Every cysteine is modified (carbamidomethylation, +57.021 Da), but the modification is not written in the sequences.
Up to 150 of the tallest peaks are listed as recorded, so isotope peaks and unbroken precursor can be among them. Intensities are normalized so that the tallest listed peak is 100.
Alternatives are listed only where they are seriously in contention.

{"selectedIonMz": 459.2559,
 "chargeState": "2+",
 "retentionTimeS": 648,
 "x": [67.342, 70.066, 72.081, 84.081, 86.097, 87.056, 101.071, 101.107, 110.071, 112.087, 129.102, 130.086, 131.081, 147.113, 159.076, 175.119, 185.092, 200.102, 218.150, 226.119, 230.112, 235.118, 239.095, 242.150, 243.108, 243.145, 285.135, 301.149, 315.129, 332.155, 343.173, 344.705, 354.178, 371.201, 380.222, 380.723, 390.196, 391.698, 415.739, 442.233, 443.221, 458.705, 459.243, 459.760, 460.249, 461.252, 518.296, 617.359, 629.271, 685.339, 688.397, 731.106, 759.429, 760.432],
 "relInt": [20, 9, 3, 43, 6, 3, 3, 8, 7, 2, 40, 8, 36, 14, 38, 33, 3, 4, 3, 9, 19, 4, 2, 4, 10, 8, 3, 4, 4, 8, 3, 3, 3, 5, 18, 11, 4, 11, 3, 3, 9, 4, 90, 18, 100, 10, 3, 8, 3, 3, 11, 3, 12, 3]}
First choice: SAAAVKNEK (firm, 99%)
Mods: none | Precursor mass error: -0.6 ppm | Matched intensity: 42% | Bonds covered: 7 of 8 | Organism: Homo sapiens
Peak assignments:
  147.113 y1 +K
  390.196 y3 +NE
  518.296 y4 +K
  617.359 y5 +V
  688.397 y6 +A
  344.705 y6²⁺
  759.429 y7 +A
  380.222 y7²⁺
  415.739 y8²⁺ +A
  159.076 b2 +SA
  230.112 b3 +A
  301.149 b4 +A
  129.102 y1-H2O
  130.086 y1-NH3
  131.081 a2
  242.150 internal AAV
  72.081 Imm-V
  84.081 Imm-K-NH3
  87.056 Imm-N
  101.107 Imm-K
  380.723 y7²⁺+i
  760.432 y7+i

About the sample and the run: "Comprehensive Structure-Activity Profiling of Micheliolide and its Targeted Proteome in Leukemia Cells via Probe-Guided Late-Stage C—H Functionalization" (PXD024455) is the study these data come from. The sample was obtained from Homo sapiens. Experimental condition: strain: M9-ENL1; material: cell lysate; extract: neutravidin pull-down with biotinylated micheliolide probe. The protein sample was treated with trypsin for digestion. How were the spectra acquired? On Q Exactive Plus, using HCD.